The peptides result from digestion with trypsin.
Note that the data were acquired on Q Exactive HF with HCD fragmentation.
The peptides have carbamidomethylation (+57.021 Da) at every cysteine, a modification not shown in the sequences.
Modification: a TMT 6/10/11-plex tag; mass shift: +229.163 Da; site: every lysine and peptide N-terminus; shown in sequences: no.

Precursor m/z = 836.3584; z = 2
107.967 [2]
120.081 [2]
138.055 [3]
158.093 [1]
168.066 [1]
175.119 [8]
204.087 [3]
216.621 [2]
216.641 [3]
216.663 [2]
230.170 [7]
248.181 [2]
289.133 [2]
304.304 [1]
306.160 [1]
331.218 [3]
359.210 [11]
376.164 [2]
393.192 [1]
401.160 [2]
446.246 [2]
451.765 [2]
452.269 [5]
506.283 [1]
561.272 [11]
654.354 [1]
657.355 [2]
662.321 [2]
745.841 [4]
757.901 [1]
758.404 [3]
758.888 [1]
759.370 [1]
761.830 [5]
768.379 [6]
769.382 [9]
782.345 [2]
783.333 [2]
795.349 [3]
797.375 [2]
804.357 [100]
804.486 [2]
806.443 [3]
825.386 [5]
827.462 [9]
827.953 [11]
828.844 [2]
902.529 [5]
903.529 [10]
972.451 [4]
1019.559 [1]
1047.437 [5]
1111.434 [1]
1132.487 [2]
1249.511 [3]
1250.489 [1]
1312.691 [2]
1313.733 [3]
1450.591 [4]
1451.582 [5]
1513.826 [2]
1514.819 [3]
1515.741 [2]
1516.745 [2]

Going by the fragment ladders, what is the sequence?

For precursor m/z 836.3584 and charge 2+: neutral mass 1670.702 Da.

The y series is read from the C-terminus and starts from water plus a proton (19.018):
y1 175.119: +156.101 = R
y2 306.160: +131.041 = M
y3 393.192: +87.032 = S
y? 1111.434: +718.242 = residues left unassigned
Whole peptide (MH+) minus the last y ion: 560.28 = residues left unassigned

With a proton (1.007) as the starting point, the b ladder from the N-terminus reads:
b1 359.210: +358.203 = E with the terminal +229.16
b2 446.246: +87.036 = S
b3 561.272: +115.026 = D
b4 662.321: +101.049 = T
b5 825.386: +163.065 = Y
b6 972.451: +147.065 = F
b7 1132.487: +160.036 = C(+57.02)

Given the precursor mass, the b ion at 1132.487 and the y ion at 393.192 break bonds that are 147.04 apart: M(+15.99)

The spectrum matches ESDTYFCM(ox)SMR, whose calculated mass is 1670.694 Da.

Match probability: 99%
Annotation: prec-64(2+) (804.36), b3 (561.27), b1 (359.21), y1 (175.12), cleaved tag (230.17), y8-64 (1047.44), b5 (825.39), b6 (972.45), a1 (331.22), b4 (662.32), Imm-F (120.08), b7 (1132.49), y6-64 (783.33), y2-17 (289.13), y3-17 (376.16), b2 (446.25), y8 (1111.43), y1-17 (158.09), y2 (306.16), y3 (393.19)